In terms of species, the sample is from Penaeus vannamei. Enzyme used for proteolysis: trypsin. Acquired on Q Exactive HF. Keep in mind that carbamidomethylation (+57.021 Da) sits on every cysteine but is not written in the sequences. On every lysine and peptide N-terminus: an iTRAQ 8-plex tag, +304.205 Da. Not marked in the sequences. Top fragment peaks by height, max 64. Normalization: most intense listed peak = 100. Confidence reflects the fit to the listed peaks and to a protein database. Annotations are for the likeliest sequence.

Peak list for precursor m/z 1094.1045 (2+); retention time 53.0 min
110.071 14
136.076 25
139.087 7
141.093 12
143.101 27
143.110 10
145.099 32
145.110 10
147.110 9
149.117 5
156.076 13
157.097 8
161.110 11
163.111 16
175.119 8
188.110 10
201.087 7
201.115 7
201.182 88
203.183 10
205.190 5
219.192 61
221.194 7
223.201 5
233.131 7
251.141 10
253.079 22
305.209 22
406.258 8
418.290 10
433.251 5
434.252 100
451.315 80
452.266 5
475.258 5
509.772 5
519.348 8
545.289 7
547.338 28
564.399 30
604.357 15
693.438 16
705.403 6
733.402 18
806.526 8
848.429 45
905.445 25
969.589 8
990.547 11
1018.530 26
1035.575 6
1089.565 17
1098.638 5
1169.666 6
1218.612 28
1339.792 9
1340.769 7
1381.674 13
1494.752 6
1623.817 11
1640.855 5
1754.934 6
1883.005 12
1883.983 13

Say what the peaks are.
b1: 434.252
y1: 451.315
b5: 848.429
y2: 564.399
b2: 547.338
b9: 1218.612
b7: 1018.530
Y immonium: 136.076
b6: 905.445
tag ion: 305.209
b4: 733.402
b8: 1089.565
y3: 693.438
b3: 604.357
b10: 1381.674
b12: 1623.817
a1: 406.258
y5: 969.589
a2: 519.348
y4: 806.526
internal AE: 201.087
y7: 1169.666
b11: 1494.752
a4: 705.403
y12: 1640.855
y6: 1098.638

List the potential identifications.
ELGEDGLAEYLEIK - 99%

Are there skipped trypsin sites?
No site was missed.

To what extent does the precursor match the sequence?
Error in ppm: +0.6 (calculated m/z 1094.1039).